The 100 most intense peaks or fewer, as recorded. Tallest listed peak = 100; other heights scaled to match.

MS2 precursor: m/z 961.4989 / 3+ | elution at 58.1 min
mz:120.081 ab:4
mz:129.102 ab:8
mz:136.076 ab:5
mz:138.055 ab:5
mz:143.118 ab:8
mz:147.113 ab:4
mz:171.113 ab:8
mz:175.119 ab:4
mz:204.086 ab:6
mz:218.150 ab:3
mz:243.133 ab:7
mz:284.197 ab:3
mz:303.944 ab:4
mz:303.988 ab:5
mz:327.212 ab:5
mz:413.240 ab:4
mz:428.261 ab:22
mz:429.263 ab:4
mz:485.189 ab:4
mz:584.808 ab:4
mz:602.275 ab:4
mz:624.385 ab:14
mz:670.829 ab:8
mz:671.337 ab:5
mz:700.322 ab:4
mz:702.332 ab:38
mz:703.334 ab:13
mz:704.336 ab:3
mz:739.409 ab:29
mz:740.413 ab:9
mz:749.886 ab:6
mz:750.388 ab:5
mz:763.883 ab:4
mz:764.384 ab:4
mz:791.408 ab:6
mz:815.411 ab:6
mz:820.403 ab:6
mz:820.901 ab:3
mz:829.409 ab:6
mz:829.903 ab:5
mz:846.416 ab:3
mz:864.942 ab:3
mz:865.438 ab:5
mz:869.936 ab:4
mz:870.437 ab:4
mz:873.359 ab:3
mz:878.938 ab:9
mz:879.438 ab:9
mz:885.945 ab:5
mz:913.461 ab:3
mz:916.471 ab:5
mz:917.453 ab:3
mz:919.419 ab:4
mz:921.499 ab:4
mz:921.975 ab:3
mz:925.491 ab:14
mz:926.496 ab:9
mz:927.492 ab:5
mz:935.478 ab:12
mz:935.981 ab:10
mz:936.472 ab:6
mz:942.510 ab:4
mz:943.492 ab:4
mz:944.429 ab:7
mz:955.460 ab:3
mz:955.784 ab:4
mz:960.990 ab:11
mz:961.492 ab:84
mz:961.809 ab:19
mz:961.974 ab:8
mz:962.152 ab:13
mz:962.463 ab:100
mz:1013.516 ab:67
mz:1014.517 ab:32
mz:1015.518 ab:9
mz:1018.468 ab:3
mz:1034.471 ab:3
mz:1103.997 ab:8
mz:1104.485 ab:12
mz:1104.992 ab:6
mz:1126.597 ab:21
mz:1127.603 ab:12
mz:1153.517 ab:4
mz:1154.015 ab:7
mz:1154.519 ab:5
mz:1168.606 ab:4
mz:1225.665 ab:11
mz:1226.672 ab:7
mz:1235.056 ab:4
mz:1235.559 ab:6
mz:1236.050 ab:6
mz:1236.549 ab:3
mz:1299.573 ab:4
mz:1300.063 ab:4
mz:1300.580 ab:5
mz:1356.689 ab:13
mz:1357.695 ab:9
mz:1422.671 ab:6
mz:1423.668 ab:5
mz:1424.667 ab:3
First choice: RVATPVDWKDGDSVMVLPTIPEEEAK (prob. 99%)
Monoisotopic mass: 2881.4532 Da | Share of listed intensity explained: 59% | Bond coverage: 16 of 25 | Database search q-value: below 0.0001 | Protein: Peroxiredoxin-6 (PRDX6, P30041) | Protein positions: 174-199 | Species: Homo sapiens | Observed mass: 2881.475 Da
Ion assignments:
147.113 → y1
218.150 → y2
702.332 → y6
815.411 → y7
916.471 → y8
1013.516 → y9
1126.597 → y10
1225.665 → y11
1356.689 → y12
327.212 → b3
428.261 → b4
624.385 → b6
739.409 → b7
925.491 → b8
1168.606 → b10
584.808 → b10(2+)
670.829 → b12(2+)
763.883 → b14(2+)
829.409 → b15(2+)
878.938 → b16(2+)
935.478 → b17(2+)
129.102 → y1-H2O
120.081 → b2-NH3(2+)
820.403 → b15-H2O(2+)
869.936 → b16-H2O(2+)
961.492 → precursor(3+)
143.118 → int. VA-CO
171.113 → int. VA
485.189 → int. PEEE
429.263 → b4 isotope
703.334 → y6 isotope
704.336 → y6 2nd isotope
740.413 → b7 isotope
764.384 → b14(2+) isotope
820.901 → b15-H2O(2+) isotope
870.437 → b16-H2O(2+) isotope
879.438 → b16(2+) isotope
926.496 → b8 isotope
927.492 → b8 2nd isotope
935.981 → b17(2+) isotope
1014.517 → y9 isotope
1015.518 → y9 2nd isotope
1127.603 → y10 isotope
1226.672 → y11 isotope
1357.695 → y12 isotope

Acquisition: Sample from Homo sapiens. Experimental condition: strain: RD cell line; EV-A71 strain H; material: cells; medium: DMEM with 2% FBS; treatment: EV-A71 infection + Pien Tze Huang; dose: 20 µg/mL Pien Tze Huang; MOI 0.01; time: 24 h. The digest was prepared with trypsin. Instrument and fragmentation method: Q Exactive HF, HCD.